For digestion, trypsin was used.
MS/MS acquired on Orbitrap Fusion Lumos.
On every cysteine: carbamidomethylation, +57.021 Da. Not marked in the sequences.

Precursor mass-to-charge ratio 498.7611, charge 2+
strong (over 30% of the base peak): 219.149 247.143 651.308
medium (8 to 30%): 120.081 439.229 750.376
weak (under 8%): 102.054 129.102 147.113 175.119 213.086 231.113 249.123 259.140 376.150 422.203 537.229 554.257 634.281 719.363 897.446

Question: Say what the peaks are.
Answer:
m/z 175.119: y1
m/z 439.229: y3
m/z 554.257: y4
m/z 651.308: y5
m/z 750.376: y6
m/z 897.446: y7
m/z 247.143: b2
m/z 259.140: y2-NH3
m/z 422.203: y3-NH3
m/z 537.229: y4-NH3
m/z 634.281: y5-NH3
m/z 219.149: a2
m/z 213.086: int PD
m/z 376.150: int PDY
m/z 120.081: imm. F

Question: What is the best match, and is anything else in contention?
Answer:
1. VFVPDYTR (0.99)

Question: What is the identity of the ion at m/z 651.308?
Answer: The identity of the m/z 651.308 peak is y5: the last 5 residues (PDYTR), charge 1+.

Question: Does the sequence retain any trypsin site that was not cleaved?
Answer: Count: 0.

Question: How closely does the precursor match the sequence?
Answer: The m/z calculates to 498.7611, so the error is 0.0 ppm.